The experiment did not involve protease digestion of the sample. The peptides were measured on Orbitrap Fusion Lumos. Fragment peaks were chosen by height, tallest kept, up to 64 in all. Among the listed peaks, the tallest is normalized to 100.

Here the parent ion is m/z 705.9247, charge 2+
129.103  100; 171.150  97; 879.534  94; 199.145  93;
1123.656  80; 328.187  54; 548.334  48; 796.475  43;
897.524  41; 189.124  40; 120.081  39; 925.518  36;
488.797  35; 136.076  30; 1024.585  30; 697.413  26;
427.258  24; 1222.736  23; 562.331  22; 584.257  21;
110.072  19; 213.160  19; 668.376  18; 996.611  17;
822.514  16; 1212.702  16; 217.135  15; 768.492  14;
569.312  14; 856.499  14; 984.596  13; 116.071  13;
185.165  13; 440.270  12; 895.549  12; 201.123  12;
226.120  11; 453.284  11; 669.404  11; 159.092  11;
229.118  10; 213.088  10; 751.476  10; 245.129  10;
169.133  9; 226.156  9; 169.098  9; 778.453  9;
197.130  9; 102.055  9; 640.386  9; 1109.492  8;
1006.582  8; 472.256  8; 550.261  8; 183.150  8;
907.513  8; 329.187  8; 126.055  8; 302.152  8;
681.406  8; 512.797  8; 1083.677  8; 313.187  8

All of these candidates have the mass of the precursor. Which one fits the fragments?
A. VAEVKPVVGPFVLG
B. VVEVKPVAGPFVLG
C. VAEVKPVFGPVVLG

Result: B, VVEVKPVAGPFVLG. Matched b and y ion counts: 8 for A, 15 for B and 6 for C.

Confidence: 99%
Explained peaks:
102.06	imm. E
120.08	imm. F
169.13	int PV-CO
171.15	a2+
185.17	int VL-CO
189.12	y2+
197.13	int PV
199.15	b2+
201.12	int VE-CO
213.16	int VL
217.14	int PF-CO
226.12	int AGP
226.16	int KP
229.12	int VE
245.13	int PF
302.15	int GPF
328.19	b3+
427.26	b4+
440.27	b9++
488.80	b10++
562.33	b11++
569.31	int PVAGPF
697.41	precursor-NH3++
751.48	b7+
822.51	b8+
856.50	y9+
879.53	b9+
984.60	y10+
1123.66	b11+
1212.70	y12+
1222.74	b12+